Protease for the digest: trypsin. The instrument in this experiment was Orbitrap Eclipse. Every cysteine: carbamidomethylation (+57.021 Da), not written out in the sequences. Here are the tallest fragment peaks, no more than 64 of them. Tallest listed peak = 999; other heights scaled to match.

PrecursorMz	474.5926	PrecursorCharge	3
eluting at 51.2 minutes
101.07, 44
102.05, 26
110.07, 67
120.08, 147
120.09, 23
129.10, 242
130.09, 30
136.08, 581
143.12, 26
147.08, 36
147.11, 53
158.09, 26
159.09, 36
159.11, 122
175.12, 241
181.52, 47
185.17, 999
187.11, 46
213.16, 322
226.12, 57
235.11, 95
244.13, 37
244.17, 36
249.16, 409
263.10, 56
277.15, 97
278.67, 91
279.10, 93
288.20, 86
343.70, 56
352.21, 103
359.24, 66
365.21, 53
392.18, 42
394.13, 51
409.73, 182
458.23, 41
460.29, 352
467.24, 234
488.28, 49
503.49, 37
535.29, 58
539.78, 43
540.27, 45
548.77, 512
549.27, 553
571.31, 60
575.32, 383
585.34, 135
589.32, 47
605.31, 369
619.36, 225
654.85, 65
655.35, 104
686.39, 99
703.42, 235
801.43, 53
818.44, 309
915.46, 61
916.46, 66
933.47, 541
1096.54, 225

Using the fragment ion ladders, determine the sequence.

From precursor m/z 474.5926 and charge 3+, the neutral mass comes to 1420.756 Da.

We read the y series from the C-terminus, starting from water plus a proton (19.018):
y1 175.12: +156.10 = R
y2 288.20: +113.08 = L/I
y3 359.24: +71.04 = A
y4 460.29: +101.05 = T
y5 575.32: +115.03 = D
y6 703.42: +128.10 = K
y7 818.44: +115.02 = D
y8 933.47: +115.03 = D
y9 1096.54: +163.07 = Y
Step from the last y ion to MH+: 325.22 = an unread stretch

So far the sequence reads <gap 325.22>YDDKDTALR, with masses in place of the unread parts. Each L may be isoleucine.

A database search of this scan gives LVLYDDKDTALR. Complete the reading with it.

The gap of 325.22 is LVL, calculated 325.237.
Its calculated mass is 1420.756 Da, and the precursor gives 1420.756.

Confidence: very high
Interpreted peaks: 185.17 (a2+), 136.08 (imm. Y), 549.27 (y9++ M+1), 933.47 (y8+), 548.77 (y9++), 249.16 (internal LY-CO), 575.32 (y5+), 605.31 (y10++), 460.29 (y4+), 213.16 (b2+), 818.44 (y7+), 175.12 (y1+), 703.42 (y6+), 467.24 (y8++), 1096.54 (y9+), 409.73 (y7++), 352.21 (y6++), 686.39 (y6-NH3+), 277.15 (internal LY), 279.10 (internal YD), 288.20 (y2+), 359.24 (y3+), 916.46 (y8-H2O+ M+1), 654.85 (y11++), 915.46 (y8-H2O+), 343.70 (y6-NH3++), 394.13 (internal YDD), 392.18 (internal LYD), 458.23 (y8-H2O++), 244.13 (internal DK), 158.09 (y1-NH3+)